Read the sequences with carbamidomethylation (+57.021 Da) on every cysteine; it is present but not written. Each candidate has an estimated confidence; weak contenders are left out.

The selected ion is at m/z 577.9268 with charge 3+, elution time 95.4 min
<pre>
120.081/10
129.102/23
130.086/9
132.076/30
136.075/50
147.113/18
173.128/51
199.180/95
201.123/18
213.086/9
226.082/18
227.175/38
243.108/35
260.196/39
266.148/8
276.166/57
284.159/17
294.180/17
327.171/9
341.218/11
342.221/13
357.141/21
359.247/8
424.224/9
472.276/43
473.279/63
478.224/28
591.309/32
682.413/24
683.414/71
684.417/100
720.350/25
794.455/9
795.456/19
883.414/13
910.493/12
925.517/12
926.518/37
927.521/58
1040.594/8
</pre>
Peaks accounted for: 136.08: immonium Y | 173.13: a2 | 201.12: b2 | 276.17: y2 | 357.14: int. PGSD | 478.22: y4 | 591.31: y5 | 720.35: y6 | 883.41: y7
Proposed peptide: SIEPGSDYYELSDTR
Confidence: 90%
Mods: none
Calculated mass: 1730.7635 Da
Precursor error: -2.9 ppm
Cleavages seen: 6 of 14
Precursor neutral mass: 1730.759 Da
Residues whose order the peaks leave open: S1-I2, E3-Y8, S12-D13, T14-R15

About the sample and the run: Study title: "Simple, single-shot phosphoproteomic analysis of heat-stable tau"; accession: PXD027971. Organisms in this study: Macaca mulatta and Rattus norvegicus. Proteins were subjected to digestion with trypsin. The experiment used Q Exactive as its mass spectrometer.